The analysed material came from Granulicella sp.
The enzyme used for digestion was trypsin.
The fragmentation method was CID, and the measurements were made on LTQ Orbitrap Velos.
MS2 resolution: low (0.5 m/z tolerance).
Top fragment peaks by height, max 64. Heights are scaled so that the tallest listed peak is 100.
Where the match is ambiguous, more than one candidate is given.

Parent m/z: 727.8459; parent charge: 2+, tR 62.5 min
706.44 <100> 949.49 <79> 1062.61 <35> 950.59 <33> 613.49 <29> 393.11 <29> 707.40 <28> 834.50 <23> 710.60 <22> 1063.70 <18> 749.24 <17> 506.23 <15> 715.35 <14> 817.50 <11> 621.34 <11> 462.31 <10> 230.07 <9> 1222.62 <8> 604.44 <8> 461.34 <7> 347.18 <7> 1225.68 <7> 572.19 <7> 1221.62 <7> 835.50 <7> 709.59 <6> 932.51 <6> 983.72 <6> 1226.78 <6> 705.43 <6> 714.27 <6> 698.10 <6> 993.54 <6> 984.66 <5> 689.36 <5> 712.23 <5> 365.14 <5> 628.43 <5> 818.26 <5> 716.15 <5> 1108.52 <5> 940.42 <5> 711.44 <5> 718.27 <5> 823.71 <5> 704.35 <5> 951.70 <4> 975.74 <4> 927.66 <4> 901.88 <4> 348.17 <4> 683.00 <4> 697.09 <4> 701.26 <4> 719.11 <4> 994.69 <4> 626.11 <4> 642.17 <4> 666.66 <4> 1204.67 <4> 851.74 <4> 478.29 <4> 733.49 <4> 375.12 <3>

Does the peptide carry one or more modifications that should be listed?
No, none.

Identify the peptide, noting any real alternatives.
DNYLDQPFDLSK
Conf.: confident, 99%

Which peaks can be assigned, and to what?
- 230.07: b2
- 347.18: y3
- 365.14: a3
- 375.12: b3-H2O
- 393.11: b3
- 462.31: y4
- 478.29: a4
- 506.23: b4
- 613.49: y10++
- 621.34: b5
- 689.36: y6-NH3
- 706.44: y6
- 707.40: y6 isotope
- 749.24: b6
- 817.50: y7-NH3
- 834.50: y7
- 835.50: y7 isotope
- 932.51: y8-NH3
- 949.49: y8
- 950.59: y8 isotope
- 993.54: b8
- 994.69: b8 isotope
- 1062.61: y9
- 1063.70: y9 isotope
- 1108.52: b9
- 1221.62: b10
- 1225.68: y10
- 1226.78: y10 isotope